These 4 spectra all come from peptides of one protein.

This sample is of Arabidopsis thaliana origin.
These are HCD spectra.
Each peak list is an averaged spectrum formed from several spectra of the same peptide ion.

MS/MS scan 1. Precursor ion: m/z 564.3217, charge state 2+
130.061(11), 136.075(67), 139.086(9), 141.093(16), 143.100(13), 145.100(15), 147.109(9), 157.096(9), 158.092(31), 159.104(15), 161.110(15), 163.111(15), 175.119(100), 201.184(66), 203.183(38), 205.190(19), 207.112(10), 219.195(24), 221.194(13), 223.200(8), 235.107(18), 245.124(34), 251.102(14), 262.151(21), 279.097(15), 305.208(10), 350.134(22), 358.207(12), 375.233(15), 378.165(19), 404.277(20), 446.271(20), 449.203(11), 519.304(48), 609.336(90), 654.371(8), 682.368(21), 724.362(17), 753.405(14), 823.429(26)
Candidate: (itraq8)-VDYAISR 0.99
Interpreted peaks: {"y1": 175.119, "y2": 262.151, "y3": 375.233, "y4": 446.271, "y5": 609.336, "y6": 724.362, "b1": 404.277, "b2": 519.304, "b3": 682.368, "b4": 753.405, "y1-NH3": 158.092, "y2-NH3": 245.124, "y3-NH3": 358.207, "a3": 654.371, "YA-CO internal": 207.112, "YA internal": 235.107, "DY-CO internal": 251.102, "DY internal": 279.097, "DYA internal": 350.134, "immonium Y": 136.075, "cleaved tag": 305.208}

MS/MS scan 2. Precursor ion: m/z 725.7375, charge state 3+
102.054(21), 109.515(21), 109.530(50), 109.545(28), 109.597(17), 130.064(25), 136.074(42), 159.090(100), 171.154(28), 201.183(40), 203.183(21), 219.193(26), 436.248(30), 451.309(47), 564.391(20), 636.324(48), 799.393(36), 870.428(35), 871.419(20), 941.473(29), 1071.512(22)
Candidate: (itraq8)-MAQ(deam)YAAELWELLK(itraq8) 0.99
Interpreted peaks: {"y1": 451.309, "y2": 564.391, "b1": 436.248, "b3": 636.324, "b4": 799.393, "b5": 870.428, "b6": 941.473, "immonium E": 102.054, "immonium Y": 136.074, "immonium W": 159.090, "b5 iso1": 871.419}

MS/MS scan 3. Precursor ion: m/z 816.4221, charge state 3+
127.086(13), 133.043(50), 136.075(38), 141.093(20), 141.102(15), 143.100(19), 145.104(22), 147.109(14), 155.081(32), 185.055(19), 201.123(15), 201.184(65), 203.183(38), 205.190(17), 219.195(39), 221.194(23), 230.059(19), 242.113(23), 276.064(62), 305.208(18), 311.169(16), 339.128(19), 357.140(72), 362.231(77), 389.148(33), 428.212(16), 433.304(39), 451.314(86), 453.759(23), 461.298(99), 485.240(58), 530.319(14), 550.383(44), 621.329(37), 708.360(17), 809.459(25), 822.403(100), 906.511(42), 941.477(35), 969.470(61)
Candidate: (itraq8)-GVC(cam)SNFLC(cam)DLAPGSDVK(itraq8) 0.99
Interpreted peaks: {"y1": 451.314, "y2": 550.383, "y5": 809.459, "y6": 906.511, "y6++": 453.759, "b1": 362.231, "b2": 461.298, "b3": 621.329, "b4": 708.360, "b5": 822.403, "b6": 969.470, "a2": 433.304, "a6": 941.477, "PG-CO internal": 127.086, "PG internal": 155.081, "PGS internal": 242.113, "C(cam)D internal": 276.064, "PGSD internal": 357.140, "LC(cam)D internal": 389.148, "immonium C(cam)": 133.043, "cleaved tag": 305.208}

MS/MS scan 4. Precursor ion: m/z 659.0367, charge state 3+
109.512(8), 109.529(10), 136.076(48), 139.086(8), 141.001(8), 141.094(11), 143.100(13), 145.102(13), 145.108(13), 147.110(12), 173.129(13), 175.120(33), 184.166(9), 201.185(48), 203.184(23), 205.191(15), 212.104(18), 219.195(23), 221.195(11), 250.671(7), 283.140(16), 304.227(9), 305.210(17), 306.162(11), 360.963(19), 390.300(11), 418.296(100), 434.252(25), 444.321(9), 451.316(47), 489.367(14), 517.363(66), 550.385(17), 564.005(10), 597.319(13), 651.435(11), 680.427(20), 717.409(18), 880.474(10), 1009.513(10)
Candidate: (itraq8)-LVYTNDQGETVK(itraq8) 0.99
Interpreted peaks: {"y1": 451.316, "y2": 550.385, "y3": 651.435, "b1": 418.296, "b2": 517.363, "b3": 680.427, "a1": 390.300, "a2": 489.367, "immonium Y": 136.076, "cleaved tag": 305.210}

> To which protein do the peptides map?
Ferredoxin--NADP reductase, leaf isozyme 2, chloroplastic (LFNR2, Q8W493).

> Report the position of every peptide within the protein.
LVYTNDQGETVK (173-184), GVCSNFLCDLAPGSDVK (185-201), VDYAISR (284-290), MAQYAAELWELLK (306-318).

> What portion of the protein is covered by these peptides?
Coverage: 49 of 369 residues, 13%.